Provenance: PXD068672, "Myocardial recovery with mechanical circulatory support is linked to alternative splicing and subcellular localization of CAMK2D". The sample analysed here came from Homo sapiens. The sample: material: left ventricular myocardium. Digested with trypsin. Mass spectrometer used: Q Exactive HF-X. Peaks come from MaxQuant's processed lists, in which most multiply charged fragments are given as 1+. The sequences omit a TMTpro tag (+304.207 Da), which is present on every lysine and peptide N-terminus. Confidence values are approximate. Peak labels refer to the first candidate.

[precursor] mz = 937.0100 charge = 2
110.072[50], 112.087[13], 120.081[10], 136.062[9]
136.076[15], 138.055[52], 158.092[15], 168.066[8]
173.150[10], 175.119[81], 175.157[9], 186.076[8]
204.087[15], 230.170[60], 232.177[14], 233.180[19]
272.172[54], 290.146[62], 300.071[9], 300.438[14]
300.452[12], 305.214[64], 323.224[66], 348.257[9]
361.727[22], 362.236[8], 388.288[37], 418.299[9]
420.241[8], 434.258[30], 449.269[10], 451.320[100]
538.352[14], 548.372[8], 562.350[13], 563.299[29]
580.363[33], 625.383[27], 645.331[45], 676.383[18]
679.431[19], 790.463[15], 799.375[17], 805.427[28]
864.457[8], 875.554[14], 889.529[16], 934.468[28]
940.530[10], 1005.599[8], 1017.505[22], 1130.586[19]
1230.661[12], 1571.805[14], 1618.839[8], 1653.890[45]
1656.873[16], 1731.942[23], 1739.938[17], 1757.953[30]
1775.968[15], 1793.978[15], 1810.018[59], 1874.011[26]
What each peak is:
ion	m/z
y1	451.320
whole tag	305.214
y2	580.363
b1	434.258
b2	563.299
b5	934.468
b4	805.427
b6-CH4SO	1017.505
b7-CH4SO	1130.586
y3	679.431
b3	676.383
y5-CH4SO	875.554
y2-H2O	562.350
Sequence: EELEEM(+15.99)LVEK [0.99]
Mods: oxidation on M6 | Elemental formula: C69[13C]14H139N13[15N]4O28S | Error: +0.4 ppm | Share of listed intensity explained: 26% | Taxon: Homo sapiens | Observed mass: 1872.005 Da